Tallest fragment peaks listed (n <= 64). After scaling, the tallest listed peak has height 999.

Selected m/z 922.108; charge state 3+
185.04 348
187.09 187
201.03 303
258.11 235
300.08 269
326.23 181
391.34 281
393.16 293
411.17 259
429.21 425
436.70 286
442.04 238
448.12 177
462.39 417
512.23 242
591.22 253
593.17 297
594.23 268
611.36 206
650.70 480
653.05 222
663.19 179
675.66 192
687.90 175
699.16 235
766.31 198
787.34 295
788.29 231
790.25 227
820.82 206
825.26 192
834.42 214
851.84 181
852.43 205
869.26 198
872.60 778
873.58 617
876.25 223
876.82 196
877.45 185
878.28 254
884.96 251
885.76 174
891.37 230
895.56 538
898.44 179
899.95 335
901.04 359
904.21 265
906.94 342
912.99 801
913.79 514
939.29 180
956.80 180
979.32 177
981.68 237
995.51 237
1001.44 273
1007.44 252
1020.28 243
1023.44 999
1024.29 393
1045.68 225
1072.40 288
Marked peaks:
391.34 → y3
462.39 → y4
591.22 → y5
872.60 → y8
1001.44 → y9
650.70 → y12^2
790.25 → y14^2
185.04 → b2
393.16 → b4
766.31 → b7
895.56 → b8
1023.44 → b9
512.23 → b9^2
675.66 → b11^2
825.26 → b14^2
995.51 → b17^2 or a9
1024.29 → b9 13C
Putative peptide: ALAHPYLEQYYDPSDEPIAEAPFK
Certainty: 0.99
Mods: none
Chemical formula: C129H182N28O40
Taxon: Mus musculus
Cleavage: one end was not made by the enzyme

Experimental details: The sample originates from Mus musculus. Proteins were cut into peptides with trypsin. Data were collected with HCD fragmentation on Orbitrap Eclipse. MS2 resolution: low (0.5 m/z tolerance).